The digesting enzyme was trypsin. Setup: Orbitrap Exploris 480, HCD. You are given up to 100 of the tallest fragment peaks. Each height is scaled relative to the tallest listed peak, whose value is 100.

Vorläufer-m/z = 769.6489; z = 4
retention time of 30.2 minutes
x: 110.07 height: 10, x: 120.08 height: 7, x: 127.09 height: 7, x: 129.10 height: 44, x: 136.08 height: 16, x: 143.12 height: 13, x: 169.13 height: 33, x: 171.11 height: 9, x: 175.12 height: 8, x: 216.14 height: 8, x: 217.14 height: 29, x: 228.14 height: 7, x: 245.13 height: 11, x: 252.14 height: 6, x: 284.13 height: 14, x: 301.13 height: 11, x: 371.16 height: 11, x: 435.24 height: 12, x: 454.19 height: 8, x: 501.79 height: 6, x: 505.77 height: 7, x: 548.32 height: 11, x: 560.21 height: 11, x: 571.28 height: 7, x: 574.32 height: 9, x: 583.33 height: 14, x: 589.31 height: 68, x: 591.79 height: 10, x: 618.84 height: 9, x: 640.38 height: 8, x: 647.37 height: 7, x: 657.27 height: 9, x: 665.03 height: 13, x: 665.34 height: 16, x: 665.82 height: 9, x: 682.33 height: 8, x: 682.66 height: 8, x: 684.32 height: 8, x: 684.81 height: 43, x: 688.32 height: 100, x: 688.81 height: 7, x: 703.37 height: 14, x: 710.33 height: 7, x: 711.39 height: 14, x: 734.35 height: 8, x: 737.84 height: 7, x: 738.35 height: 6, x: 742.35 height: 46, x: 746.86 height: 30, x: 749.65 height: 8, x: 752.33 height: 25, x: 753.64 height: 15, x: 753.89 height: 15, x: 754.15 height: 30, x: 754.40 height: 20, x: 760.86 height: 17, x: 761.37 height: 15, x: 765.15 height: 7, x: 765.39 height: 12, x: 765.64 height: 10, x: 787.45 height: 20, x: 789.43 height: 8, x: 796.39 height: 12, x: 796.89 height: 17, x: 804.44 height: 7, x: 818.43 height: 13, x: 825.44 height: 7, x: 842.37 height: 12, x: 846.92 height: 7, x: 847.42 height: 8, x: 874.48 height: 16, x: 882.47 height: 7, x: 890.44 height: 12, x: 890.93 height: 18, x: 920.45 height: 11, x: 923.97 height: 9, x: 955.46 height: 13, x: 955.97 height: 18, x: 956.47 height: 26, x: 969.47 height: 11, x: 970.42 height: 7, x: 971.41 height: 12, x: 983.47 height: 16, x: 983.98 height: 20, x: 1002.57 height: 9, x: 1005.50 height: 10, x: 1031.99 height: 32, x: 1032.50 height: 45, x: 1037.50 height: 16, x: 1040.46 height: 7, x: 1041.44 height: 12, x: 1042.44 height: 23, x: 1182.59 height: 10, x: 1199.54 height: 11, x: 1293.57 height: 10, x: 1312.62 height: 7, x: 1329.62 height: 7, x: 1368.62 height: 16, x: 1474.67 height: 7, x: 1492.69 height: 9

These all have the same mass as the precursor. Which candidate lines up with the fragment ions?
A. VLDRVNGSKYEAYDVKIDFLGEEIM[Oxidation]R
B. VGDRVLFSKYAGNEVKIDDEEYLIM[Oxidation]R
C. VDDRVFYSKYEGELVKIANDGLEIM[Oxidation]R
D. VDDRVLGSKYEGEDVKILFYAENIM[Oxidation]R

Select B (VGDRVLFSKYAGNEVKIDDEEYLIM[Oxidation]R). b and y ion matches: 2 for A, 19 for B, 2 for C and 2 for D.

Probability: 0.99
Peak annotations: [(120.08, "imm. F"), (129.10, "a2"), (136.08, "imm. Y"), (175.12, "y1"), (435.24, "y3"), (501.79, "b9++"), (548.32, "y4"), (574.32, "b10-H2O++"), (583.33, "b10++"), (618.84, "b11++"), (640.38, "b6"), (711.39, "y5"), (753.64, "precursor-CH4SO++++"), (753.89, "precursor-CH4SO++++ isotope"), (754.15, "precursor-CH4SO++++ 2nd isotope"), (754.40, "precursor-CH4SO++++ 3rd isotope"), (765.15, "precursor-H2O++++"), (765.39, "precursor-NH3++++"), (765.64, "precursor-NH3++++ isotope"), (787.45, "b7"), (818.43, "b15++"), (874.48, "b8"), (882.47, "b16++"), (920.45, "y15++"), (923.97, "y16-CH4SO++"), (955.97, "y16++"), (956.47, "y16++ isotope"), (969.47, "y7"), (1002.57, "b9"), (1005.50, "y17-CH4SO++"), (1037.50, "y17++"), (1199.54, "y9"), (1312.62, "y10")]